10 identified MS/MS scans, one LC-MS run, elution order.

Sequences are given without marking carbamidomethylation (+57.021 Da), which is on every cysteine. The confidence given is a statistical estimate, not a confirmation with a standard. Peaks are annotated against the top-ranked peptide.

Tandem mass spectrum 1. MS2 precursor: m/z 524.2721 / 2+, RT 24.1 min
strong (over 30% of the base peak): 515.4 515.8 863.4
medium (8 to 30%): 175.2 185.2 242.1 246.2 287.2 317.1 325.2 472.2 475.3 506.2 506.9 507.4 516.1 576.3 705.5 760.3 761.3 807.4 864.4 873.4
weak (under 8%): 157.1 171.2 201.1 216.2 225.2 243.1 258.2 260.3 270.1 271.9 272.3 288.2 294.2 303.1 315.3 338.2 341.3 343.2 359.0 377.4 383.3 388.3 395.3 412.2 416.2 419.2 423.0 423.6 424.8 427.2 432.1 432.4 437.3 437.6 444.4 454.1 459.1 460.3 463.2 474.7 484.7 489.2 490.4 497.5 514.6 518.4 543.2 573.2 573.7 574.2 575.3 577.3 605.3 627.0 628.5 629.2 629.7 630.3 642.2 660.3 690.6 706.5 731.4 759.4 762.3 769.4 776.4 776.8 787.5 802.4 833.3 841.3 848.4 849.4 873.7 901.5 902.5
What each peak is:
mz,ion
175.2,y1
185.2,b2
246.2,y2
315.3,a4
317.1,y3
325.2,b4-H2O
343.2,b4
388.3,y4
472.2,b5
475.3,y5
515.4,parent-H2O²⁺
576.3,y6
577.3,y6 13C
660.3,b7
705.5,y7
706.5,y7 13C
731.4,b8
759.4,y8-NH3
776.4,y8
802.4,b9
863.4,y9
864.4,y9 13C
873.4,b10
Sequences that fit:
- ALSAETSAAAR | 0.99
Calculated monoisotopic mass: 1046.5356 Da; Precursor error: -5.7 ppm

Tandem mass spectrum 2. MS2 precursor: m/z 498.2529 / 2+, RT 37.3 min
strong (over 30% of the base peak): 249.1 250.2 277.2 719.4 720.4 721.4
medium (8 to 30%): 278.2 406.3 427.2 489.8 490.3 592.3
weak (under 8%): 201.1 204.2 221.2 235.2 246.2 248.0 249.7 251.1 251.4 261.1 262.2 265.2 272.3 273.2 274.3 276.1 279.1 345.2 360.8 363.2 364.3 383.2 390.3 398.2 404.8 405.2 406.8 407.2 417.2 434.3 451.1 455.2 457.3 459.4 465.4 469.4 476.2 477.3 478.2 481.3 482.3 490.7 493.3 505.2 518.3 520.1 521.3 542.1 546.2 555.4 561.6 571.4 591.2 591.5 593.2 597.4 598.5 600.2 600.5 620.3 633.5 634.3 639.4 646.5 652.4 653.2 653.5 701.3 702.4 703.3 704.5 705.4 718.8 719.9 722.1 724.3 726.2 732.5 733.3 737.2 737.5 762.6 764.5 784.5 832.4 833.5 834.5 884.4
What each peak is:
mz,ion
249.1,a2
276.1,y2
277.2,b2
363.2,y3
405.2,b3
476.2,y4
520.1,b4
703.3,b6-NH3
719.4,y6
720.4,b6
721.4,b6 13C
Sequences that fit:
- YIQDLSEK | 0.99
Calculated monoisotopic mass: 994.4971 Da; Precursor error: -5.9 ppm

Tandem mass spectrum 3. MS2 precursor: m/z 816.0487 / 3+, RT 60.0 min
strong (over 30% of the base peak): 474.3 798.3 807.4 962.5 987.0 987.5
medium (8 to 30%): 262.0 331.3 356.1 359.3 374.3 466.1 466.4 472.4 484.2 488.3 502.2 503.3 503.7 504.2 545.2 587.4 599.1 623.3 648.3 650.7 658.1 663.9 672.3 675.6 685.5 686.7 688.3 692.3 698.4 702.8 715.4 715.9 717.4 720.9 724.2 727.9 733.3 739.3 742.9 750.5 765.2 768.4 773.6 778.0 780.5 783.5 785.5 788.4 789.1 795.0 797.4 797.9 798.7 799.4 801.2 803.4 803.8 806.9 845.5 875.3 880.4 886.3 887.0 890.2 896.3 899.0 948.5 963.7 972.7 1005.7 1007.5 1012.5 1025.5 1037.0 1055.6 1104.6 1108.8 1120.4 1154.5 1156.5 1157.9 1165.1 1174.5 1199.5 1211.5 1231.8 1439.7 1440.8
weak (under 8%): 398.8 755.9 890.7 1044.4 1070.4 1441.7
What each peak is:
mz,ion
262.0,y2
356.1,b4-H2O
474.3,y4
484.2,b6-H2O
502.2,b6
545.2,y5
599.1,b7
663.9,b16²⁺
692.3,b17²⁺
742.9,b18²⁺
788.4,y7
875.3,y8
886.3,b10
962.5,y9
963.7,y9 13C
987.0,b23²⁺
1037.0,y23²⁺
1120.4,y11
1156.5,b14
Sequences that fit:
- ASSQGAPSVTAGAAGLGTSSDQAPDSR | 0.99
Calculated monoisotopic mass: 2445.1368 Da; Precursor error: -5.1 ppm

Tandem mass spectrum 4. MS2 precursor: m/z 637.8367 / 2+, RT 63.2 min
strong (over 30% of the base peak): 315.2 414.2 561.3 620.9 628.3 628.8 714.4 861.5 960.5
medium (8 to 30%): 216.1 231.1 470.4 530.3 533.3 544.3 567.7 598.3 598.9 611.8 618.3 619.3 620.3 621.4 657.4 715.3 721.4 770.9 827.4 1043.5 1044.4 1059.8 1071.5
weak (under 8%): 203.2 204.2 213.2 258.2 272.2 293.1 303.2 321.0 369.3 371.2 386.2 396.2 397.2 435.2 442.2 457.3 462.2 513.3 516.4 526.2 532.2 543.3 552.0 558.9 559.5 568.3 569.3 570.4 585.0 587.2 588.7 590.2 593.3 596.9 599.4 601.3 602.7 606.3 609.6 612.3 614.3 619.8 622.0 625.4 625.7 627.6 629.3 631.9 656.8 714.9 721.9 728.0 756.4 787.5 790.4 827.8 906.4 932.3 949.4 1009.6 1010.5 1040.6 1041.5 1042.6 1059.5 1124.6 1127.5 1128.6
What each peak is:
mz,ion
204.2,y2
216.1,b2
303.2,y3
315.2,b3
386.2,a4
396.2,b4-H2O
397.2,b4-NH3
414.2,b4
530.3,y10²⁺
533.3,a5
544.3,b5-NH3
561.3,b5
601.3,b6-NH3
618.3,b6
628.8,parent-H2O²⁺
657.4,y6
714.4,y7
827.4,b8-NH3
861.5,y8
960.5,y9
1041.5,y10-H2O
1042.6,y10-NH3
1071.5,b10
1128.6,b11
Sequences that fit:
- TNVVFGPEQVGK | 0.99
Calculated monoisotopic mass: 1273.6667 Da; Precursor error: -6.1 ppm

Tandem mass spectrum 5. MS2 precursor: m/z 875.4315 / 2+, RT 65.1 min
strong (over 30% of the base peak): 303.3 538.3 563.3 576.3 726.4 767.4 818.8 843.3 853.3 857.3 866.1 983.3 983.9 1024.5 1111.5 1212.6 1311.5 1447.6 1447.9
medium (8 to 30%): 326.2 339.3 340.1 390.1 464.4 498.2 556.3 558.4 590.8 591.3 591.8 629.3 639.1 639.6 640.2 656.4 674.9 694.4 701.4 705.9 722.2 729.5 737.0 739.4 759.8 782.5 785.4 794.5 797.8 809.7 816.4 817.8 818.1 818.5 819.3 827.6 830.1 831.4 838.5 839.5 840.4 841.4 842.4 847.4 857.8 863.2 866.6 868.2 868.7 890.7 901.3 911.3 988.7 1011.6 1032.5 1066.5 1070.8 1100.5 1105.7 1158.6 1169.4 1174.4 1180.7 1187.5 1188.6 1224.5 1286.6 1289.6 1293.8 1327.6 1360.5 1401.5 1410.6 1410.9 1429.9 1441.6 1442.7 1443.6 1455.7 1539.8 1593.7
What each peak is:
mz,ion
303.3,y2
498.2,a5
556.3,y9²⁺
576.3,y5
656.4,y11²⁺
705.9,y12²⁺
739.4,y6
767.4,b7
818.8,y14²⁺
866.1,parent-H2O²⁺
868.2,y7
983.3,y8
1011.6,b9
1111.5,y9
1174.4,b10
1224.5,y10
1311.5,y11
1410.6,y12
1447.6,b13
1539.8,y13
Sequences that fit:
- LPEVSLKDEYTGDQR | 0.99
Calculated monoisotopic mass: 1748.8581 Da; Precursor error: -5.5 ppm

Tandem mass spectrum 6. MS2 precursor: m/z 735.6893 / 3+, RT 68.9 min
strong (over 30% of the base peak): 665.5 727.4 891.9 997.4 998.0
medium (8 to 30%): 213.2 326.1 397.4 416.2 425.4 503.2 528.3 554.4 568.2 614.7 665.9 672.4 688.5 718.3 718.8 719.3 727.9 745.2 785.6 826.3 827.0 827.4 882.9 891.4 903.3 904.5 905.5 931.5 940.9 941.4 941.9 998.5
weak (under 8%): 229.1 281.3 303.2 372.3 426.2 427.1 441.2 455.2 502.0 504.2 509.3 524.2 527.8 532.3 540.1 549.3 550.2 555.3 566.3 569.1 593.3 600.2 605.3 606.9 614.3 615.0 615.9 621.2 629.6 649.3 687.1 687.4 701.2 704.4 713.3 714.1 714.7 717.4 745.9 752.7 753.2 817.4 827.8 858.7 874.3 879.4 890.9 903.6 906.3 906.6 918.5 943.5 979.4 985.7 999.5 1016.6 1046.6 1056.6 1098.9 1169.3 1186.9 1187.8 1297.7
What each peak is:
mz,ion
213.2,b2
326.1,b3
425.4,b4 or y3
554.4,b5
614.7,y12²⁺
665.5,y18³⁺
717.4,b6
745.2,y14²⁺
826.3,y15²⁺
879.4,y9
891.4,b17²⁺ or y16²⁺
931.5,y17-H2O²⁺
940.9,y17²⁺
997.4,y18²⁺
1016.6,y10
1046.6,y19²⁺
Sequences that fit:
- IVLVEYNM[Oxidation]PNHPSGVGGYDK | 0.99
Calculated monoisotopic mass: 2204.0572 Da; Precursor error: -5.0 ppm

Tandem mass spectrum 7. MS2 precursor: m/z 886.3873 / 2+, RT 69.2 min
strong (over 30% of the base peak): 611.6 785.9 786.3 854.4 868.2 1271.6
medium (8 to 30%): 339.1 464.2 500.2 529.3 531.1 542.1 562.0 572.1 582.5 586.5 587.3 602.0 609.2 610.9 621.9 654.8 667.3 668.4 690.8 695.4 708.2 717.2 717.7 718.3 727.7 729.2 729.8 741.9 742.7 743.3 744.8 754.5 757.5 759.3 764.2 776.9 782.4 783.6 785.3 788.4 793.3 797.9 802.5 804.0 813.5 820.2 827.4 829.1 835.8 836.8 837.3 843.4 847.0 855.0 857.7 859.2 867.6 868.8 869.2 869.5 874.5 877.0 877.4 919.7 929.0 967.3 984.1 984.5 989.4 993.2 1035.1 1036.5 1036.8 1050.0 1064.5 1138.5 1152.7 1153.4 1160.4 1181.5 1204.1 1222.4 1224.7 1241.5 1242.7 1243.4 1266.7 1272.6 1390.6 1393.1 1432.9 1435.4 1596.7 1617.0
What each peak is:
mz,ion
531.1,b5
708.2,y6
788.4,b7
837.3,y7
877.4,parent-H2O²⁺
984.5,y8
1064.5,b9
1241.5,y10
Sequences that fit:
- AICADKEFEM[Oxidation]WGNGK | 0.90
Calculated monoisotopic mass: 1770.7705 Da; Precursor error: -5.9 ppm

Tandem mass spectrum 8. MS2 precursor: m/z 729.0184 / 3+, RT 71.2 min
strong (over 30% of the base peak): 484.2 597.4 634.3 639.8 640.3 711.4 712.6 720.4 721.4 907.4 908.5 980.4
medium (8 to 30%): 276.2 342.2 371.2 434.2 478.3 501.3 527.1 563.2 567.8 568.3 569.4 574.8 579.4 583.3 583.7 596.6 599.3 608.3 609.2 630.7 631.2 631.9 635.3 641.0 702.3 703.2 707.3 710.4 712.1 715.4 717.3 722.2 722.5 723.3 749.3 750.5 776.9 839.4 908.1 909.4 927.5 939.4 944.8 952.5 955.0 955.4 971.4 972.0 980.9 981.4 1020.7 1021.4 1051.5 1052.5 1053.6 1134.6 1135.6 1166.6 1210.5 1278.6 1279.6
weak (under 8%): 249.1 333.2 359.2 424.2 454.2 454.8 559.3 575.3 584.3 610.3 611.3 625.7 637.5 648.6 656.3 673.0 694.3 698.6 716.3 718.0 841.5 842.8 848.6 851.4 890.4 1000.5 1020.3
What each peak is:
mz,ion
276.2,y2
333.2,y3
424.2,b5-H2O
434.2,y4
454.2,y8²⁺
563.2,y5
567.8,y10²⁺
583.3,b12²⁺
634.3,y6
639.8,b13²⁺
703.2,y13²⁺ or y7-H2O
890.4,y8-NH3
907.4,y8
944.8,y18²⁺
952.5,b10
955.4,b19²⁺
980.4,y19²⁺
1051.5,b11
1052.5,b11 13C
1134.6,y10
1278.6,b13
Sequences that fit:
- LIASGSHDGNVNLWSAETGEK | 0.99
Calculated monoisotopic mass: 2184.0447 Da; Precursor error: -5.2 ppm

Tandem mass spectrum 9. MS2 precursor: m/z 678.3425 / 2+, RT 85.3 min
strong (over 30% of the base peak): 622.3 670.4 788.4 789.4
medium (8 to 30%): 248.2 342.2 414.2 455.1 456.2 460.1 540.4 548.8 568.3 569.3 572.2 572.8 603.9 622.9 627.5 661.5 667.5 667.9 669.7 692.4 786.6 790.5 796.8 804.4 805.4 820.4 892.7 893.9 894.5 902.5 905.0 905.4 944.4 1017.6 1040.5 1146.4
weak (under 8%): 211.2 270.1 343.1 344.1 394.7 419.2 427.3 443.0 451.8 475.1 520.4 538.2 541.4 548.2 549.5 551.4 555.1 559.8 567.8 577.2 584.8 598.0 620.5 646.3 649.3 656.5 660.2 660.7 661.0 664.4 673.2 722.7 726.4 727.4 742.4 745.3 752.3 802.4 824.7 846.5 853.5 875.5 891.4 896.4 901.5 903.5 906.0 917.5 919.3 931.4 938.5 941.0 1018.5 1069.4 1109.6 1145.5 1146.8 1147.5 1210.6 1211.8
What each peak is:
mz,ion
211.2,b2
427.3,a4
455.1,b4
540.4,a5
568.3,b5
673.2,y6-H2O
788.4,y7
901.5,y8
938.5,b8
1145.5,y10
Sequences that fit:
- LPEDLPWSEAAK | 0.90
Calculated monoisotopic mass: 1354.6769 Da; Precursor error: -4.7 ppm

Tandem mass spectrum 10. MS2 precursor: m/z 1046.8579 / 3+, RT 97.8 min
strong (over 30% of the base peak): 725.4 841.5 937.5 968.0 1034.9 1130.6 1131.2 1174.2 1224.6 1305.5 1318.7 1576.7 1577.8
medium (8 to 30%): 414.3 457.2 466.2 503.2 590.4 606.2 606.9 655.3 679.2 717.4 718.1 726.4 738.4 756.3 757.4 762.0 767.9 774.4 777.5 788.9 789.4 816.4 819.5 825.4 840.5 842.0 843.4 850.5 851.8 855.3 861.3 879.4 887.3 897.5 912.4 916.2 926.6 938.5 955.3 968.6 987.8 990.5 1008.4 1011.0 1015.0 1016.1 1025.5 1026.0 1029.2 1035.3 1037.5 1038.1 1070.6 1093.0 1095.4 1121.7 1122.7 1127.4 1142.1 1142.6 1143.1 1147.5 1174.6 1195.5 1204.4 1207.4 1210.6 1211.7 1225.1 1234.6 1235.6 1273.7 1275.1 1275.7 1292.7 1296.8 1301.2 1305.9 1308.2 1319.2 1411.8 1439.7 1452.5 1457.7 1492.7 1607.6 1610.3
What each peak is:
mz,ion
414.3,y4-H2O
503.2,b5
590.4,b6
725.4,y7
726.4,y7 13C
767.9,y15²⁺
774.4,b8-H2O
840.5,y8
841.5,y16²⁺
879.4,b9
937.5,y9
938.5,y9 13C
968.0,y19²⁺
1008.4,y10
1025.5,y20²⁺
1095.4,y11
1130.6,y22²⁺
1174.2,y23²⁺
1224.6,y24²⁺
1275.1,y25²⁺
1305.5,y13 or b26²⁺
1318.7,y26²⁺
1411.8,y27²⁺
1457.7,b15
Sequences that fit:
- AASSWSTTSPIDGPVFTKPLSAPDPVPEAGR | 0.99
Calculated monoisotopic mass: 3137.5669 Da; Precursor error: -4.8 ppm

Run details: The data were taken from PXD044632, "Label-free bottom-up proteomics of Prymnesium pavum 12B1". Sample organism: Prymnesium parvum. Recorded for this sample: strain: 12B1; material: lyophilized cell pellet; extract: tryptic peptides (urea/SDS lysate). Enzyme: trypsin. Measured on Orbitrap Fusion (CID). Fragment m/z values are accurate only to about 0.5.